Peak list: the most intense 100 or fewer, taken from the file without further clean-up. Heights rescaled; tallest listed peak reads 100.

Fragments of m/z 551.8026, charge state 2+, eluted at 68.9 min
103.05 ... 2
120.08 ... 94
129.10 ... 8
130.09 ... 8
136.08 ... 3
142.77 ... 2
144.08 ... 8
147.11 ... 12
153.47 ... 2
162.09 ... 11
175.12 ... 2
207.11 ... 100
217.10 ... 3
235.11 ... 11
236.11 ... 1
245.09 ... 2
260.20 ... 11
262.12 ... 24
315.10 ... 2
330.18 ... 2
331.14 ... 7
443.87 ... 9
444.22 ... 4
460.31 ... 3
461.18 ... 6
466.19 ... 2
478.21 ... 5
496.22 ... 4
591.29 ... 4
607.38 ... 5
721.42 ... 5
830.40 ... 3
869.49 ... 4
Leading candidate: SFFNFSIIK (0.99)
PTMs: none
Chemical formula: C55H79N11O13
Calculated mass: 1101.5859 Da
Precursor error: +4.3 ppm
Intensity explained: 78%
Measured neutral mass: 1101.591 Da
Ion assignments: 147.11 is y1 +K, 260.20 is y2 +I, 460.31 is y4 +SI, 607.38 is y5 +F, 235.11 is b2 +SF, 496.22 is b4 +FN, 129.10 is y1-H2O, 130.09 is y1-NH3, 217.10 is b2-H2O, 478.21 is b4-H2O, 207.11 is a2, 262.12 is internal FN, 120.08 is imm(F), 236.11 is b2 M+1

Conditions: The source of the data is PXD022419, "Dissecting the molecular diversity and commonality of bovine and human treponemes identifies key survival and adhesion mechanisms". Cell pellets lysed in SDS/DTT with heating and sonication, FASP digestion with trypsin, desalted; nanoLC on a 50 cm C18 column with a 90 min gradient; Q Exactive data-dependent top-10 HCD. Recorded for this sample: material: cell pellet. The protein sample was treated with trypsin for digestion. Run on Q Exactive.